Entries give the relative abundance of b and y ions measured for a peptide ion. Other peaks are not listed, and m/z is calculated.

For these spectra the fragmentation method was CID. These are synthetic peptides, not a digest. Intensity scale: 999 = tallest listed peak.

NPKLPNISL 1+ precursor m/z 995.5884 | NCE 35
332.218 11 y3
340.198 62 b3
446.261 6 y4
453.282 506 b4
543.314 271 y5
550.335 17 b5
656.398 245 y6
664.378 34 b6
777.462 388 b7
784.493 999 y7
864.494 144 b8
881.545 192 y8

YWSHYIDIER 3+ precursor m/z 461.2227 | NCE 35
175.119 12 y1
209.126 4 y3++
266.640 6 y4++
287.624 7 b4++
304.162 25 y2
323.182 26 y5++
350.150 142 b2
369.156 34 b5++
404.714 23 y6++
417.246 70 y3
425.698 35 b6++
437.182 5 b3
473.243 62 y7++
483.211 24 b7++
516.759 999 y8++
532.273 217 y4
539.753 4 b8++
574.241 43 b4
604.275 5 b9++
609.799 396 y9++
645.357 66 y5
737.304 25 b5
808.420 61 y6
850.388 6 b6
945.479 2 y7
965.415 6 b7
1032.511 2 y8
1078.499 1 b8

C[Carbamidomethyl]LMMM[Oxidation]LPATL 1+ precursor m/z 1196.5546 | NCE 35
401.239 48 y4
405.162 30 b3
514.324 58 y5
536.203 13 b4
661.359 49 y6
683.238 158 b5
792.399 46 y7
796.322 999 b6
893.375 29 b7
923.440 47 y8
964.412 184 b8
1036.524 2 y9
1065.460 612 b9

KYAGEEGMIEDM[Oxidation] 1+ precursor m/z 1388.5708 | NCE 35
410.123 4 y3
420.224 2 b4
523.207 13 y4
549.267 40 b5
654.247 5 y5
678.309 130 b6
711.269 14 y6
735.331 28 b7
840.311 28 y7
866.371 198 b8
969.354 7 y8
979.455 436 b9
1026.375 45 y9
1097.413 53 y10
1108.498 375 b10
1223.525 999 b11
1260.476 75 y11

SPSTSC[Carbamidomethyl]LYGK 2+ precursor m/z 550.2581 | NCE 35
185.092 252 b2
204.134 188 y2
272.124 73 b3
320.660 5 y5++
364.176 21 y6++
367.198 327 y3
373.172 74 b4
414.700 18 y7++
458.216 236 y8++
460.204 57 b5
480.282 103 y4
506.742 771 y9++
620.234 25 b6
640.312 295 y5
727.344 888 y6
733.319 126 b7
828.392 538 y7
896.382 209 b8
915.424 999 y8
953.403 51 b9
1012.477 27 y9

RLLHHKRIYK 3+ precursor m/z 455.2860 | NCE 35
135.600 10 b2++
147.113 34 y1
212.134 9 y3++
260.671 47 b4++
270.192 2 b2
310.176 57 y2
329.201 180 b5++
354.232 36 y5++
383.277 110 b3
393.248 178 b6++
422.761 999 y6++
423.260 999 y3
471.299 52 b7++
491.291 49 y7++
520.335 950 b4
527.841 167 b8++
579.361 164 y4
604.375 60 y9++
609.373 392 b9++
657.394 64 b5
707.456 227 y5
785.489 11 b6
844.515 37 y6
1094.658 3 y8

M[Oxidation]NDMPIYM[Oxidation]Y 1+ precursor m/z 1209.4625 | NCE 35
377.113 6 b3
492.180 66 y3
508.153 48 b4
605.206 14 b5
605.264 14 y4
702.317 564 y5
718.290 195 b6
833.357 6 y6
881.353 999 b7
948.384 143 y7
1028.389 119 b8
1062.427 4 y8

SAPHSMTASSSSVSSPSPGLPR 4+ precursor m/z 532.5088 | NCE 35
159.076 75 b2
175.119 102 y1
193.132 2 y3++
197.098 21 b4++
240.614 11 b5++
256.129 44 b3
270.169 171 y5++
272.172 207 y2
313.685 54 y6++
356.658 127 b7++
362.211 138 y7++
385.256 291 y3
392.176 359 b8++
393.188 52 b4
405.727 145 y8++
435.692 343 b9++
442.277 123 y4
449.243 666 y9++
479.208 974 b10++
480.220 277 b5
498.777 469 y10++
522.724 415 b11++
539.330 247 y5
542.293 558 y11++
566.240 708 b12++
585.809 999 y12++
611.261 126 b6
615.775 639 b13++
624.635 67 y19+++
626.362 50 y6
629.325 597 y13++
659.291 500 b14++
672.841 419 y14++
702.807 146 b15++
708.360 158 y15++
712.308 153 b7
723.415 175 y7
751.333 31 b16++
758.884 21 y16++
783.345 405 b8
794.849 85 b17++
810.447 38 y8
824.404 12 y17++
843.375 21 b18++
870.377 173 b9
871.886 121 b19++
897.479 49 y9
928.428 9 b20++
936.449 10 y19++
957.409 76 b10
996.547 3 y10
1044.442 9 b11
1083.579 4 y11
1131.474 2 b12
1230.542 1 b13

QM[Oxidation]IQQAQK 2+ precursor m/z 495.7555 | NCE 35
147.113 133 y1
275.171 156 y2
276.101 174 b2
346.208 312 y3
358.208 89 y6++
389.185 129 b3
474.267 999 y4
517.244 50 b4
602.326 507 y5
715.410 250 y6
716.340 128 b6
844.398 96 b7
862.445 104 y7

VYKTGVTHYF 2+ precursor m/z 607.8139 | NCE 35
263.139 144 b2
275.155 6 b5++
329.150 286 y2
362.177 6 y6++
375.213 4 b7++
391.234 107 b3
412.701 13 y7++
443.743 261 b8++
466.208 152 y3
476.748 842 y8++
492.282 213 b4
525.274 869 b9++
549.303 161 b5
558.280 394 y9++
567.256 329 y4
648.372 210 b6
666.325 82 y5
723.346 414 y6
749.419 85 b7
824.394 999 y7
886.478 414 b8
952.489 503 y8
1049.542 23 b9
1115.552 34 y9

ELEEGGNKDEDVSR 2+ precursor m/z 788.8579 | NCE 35
243.134 29 b2
262.151 108 y2
361.219 929 y3
372.177 45 b3
476.246 268 y4
501.219 55 b4
538.752 507 y10++
551.238 3 b10++
558.241 26 b5
603.273 746 y11++
605.289 999 y5
667.795 764 y12++
720.316 762 y6
724.337 858 y13++
729.305 75 b7
848.411 242 y7
857.400 49 b8
962.454 229 y8
972.427 456 b9
1019.475 318 y9
1076.497 954 y10
1101.469 140 b10
1205.539 316 y11
1216.496 677 b11
1315.565 29 b12
1334.582 148 y12
1402.597 93 b13

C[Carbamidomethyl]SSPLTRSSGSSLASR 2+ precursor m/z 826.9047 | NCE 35
248.070 51 b2
262.151 41 y2
333.188 81 y3
335.102 123 b3
432.155 65 b4
445.213 47 b8++
446.272 198 y4
504.265 71 y10++
517.240 455 b10++
533.304 239 y5
545.239 131 b5
554.789 49 y11++
560.756 14 b11++
604.272 38 b12++
611.331 288 y12++
620.336 117 y6
646.286 140 b6
659.857 654 y13++
660.814 188 b13++
677.358 500 y7
696.333 151 b14++
703.373 290 y14++
739.849 157 b15++
746.889 262 y15++
764.390 600 y8
802.388 775 b7
851.422 999 y9
889.420 160 b8
976.452 215 b9
1007.523 179 y10
1033.473 20 b10
1108.571 55 y11
1120.505 151 b11
1207.537 133 b12
1221.655 28 y12
1318.707 14 y13
1320.621 194 b13
1391.658 391 b14
1405.739 15 y14
1478.690 398 b15

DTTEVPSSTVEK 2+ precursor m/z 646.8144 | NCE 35
217.082 7 b2
276.155 5 y2
318.130 7 b3
374.198 2 y7++
375.224 4 y3
423.732 3 y8++
447.172 109 b4
476.271 8 y4
488.253 1 y9++
538.777 90 y10++
546.241 400 b5
563.304 7 y5
589.301 3 y11++
650.336 1 y6
730.325 4 b7
747.388 999 y7
817.357 6 b8
846.457 235 y8
918.405 2 b9
975.499 51 y9
1017.474 8 b10
1076.547 29 y10
1146.516 11 b11

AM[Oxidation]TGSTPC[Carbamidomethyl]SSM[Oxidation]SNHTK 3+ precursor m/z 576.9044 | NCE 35
193.113 1 y3++
219.080 85 b2
248.160 9 y2
250.135 1 y4++
320.127 27 b3
367.169 5 y6++
377.149 7 b4
385.219 3 y3
410.685 26 y7++
454.201 14 y8++
464.181 12 b5
534.216 56 y9++
565.229 546 b6
582.742 20 y10++
586.294 10 y5
633.266 31 y11++
662.281 2 b7
676.782 26 y12++
705.293 237 y13++
733.330 22 y6
741.276 17 b14++
755.817 999 y14++
791.800 43 b15++
820.362 21 y7
822.312 5 b8
829.334 7 y15++
907.394 11 y8
909.344 15 b9
996.376 1 b10
1067.424 2 y9
1164.477 4 y10
1230.443 1 b12
1265.525 2 y11